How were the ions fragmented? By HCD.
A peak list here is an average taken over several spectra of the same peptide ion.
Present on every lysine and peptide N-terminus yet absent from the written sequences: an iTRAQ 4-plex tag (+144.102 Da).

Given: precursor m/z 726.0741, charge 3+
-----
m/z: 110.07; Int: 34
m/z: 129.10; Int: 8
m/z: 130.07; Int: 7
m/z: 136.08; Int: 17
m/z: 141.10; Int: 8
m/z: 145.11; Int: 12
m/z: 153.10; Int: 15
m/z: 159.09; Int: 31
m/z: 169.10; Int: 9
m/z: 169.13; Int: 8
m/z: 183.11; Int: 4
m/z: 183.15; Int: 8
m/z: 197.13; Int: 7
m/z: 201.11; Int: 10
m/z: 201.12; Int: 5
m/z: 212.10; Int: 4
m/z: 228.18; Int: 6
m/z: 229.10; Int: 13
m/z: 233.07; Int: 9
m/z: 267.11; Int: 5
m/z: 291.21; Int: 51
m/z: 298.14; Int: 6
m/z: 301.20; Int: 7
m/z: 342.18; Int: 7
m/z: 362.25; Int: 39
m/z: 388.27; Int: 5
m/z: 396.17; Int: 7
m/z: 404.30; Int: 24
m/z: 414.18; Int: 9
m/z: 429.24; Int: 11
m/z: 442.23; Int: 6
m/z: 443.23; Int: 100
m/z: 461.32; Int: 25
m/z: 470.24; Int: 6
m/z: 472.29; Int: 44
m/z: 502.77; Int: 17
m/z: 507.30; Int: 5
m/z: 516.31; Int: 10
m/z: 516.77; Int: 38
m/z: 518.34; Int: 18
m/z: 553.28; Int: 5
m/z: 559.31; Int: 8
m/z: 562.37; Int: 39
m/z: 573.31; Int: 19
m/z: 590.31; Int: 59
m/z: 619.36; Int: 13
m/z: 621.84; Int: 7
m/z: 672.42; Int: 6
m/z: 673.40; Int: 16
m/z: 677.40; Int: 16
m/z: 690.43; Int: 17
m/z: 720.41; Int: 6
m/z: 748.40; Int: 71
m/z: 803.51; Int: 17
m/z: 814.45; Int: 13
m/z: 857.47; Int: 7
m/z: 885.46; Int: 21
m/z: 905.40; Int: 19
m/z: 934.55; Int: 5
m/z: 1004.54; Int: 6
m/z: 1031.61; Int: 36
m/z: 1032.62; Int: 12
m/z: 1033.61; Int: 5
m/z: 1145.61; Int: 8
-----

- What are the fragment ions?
  291.21  y1 +K
362.25  y2 +A
461.32  y3 +V
562.37  y4 +T
690.43  y5 +Q
803.51  y6 +L
934.55  y7 +M
1031.61  y8 +P
516.31  y8++
472.29  b3 +VLD
619.36  b4 +F
748.40  b5 +E
885.46  b6 +H
443.23  b6++
516.77  b7++ +F
1145.61  b8 +L
573.31  b8++
621.84  b9++ +P
672.42  y5-H2O
673.40  y5-NH3
507.30  y8-H2O++
857.47  a6
720.41  precursor-NH3+++
183.11  TV-H2O internal
201.11  PM-CO internal
201.12  TV internal
229.10  PM internal
267.11  EH internal
342.18  LPM internal
396.17  FEH-H2O internal
414.18  FEH internal
470.24  PMLQ internal
110.07  imm(H)
145.11  cleaved tag
1032.62  y8 isotope
1033.61  y8 2nd isotope

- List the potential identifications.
  VLDFEHFLPMLQTVAK (0.99)